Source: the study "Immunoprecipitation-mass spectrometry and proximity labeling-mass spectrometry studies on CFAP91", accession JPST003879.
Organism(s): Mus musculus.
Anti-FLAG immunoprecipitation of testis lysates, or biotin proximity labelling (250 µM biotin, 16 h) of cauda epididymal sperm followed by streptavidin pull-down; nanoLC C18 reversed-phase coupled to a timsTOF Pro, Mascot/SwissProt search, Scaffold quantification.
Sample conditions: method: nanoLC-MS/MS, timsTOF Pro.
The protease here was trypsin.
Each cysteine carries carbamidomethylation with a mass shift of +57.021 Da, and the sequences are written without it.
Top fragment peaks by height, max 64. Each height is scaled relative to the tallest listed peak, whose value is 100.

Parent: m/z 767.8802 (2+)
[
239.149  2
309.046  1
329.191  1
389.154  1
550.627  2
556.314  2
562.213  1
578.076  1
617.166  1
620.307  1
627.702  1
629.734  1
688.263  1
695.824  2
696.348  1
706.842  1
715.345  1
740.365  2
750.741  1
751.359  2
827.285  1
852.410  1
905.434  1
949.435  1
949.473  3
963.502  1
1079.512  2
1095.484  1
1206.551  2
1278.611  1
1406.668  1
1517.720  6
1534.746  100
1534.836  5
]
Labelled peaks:
  239.149 b(2)-H2O+
  329.191 y(3)+
  556.314 y(5)+
  949.473 y(8)+
  1206.551 b(10)+
  1278.611 y(11)+
  1406.668 y(12)+
  1534.746 precursor+
Best hit: KQAEETYENIPGR
Assignment confidence: 90%
PTMs: none
Precursor error: +2.3 ppm
Backbone bonds with an ion: 5 of 12
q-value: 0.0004
Protein's organism: Mus musculus
Measured neutral mass: 1533.746 Da
Order not shown by the fragments: A3-E5, T6-E8, N9-I10, P11-R13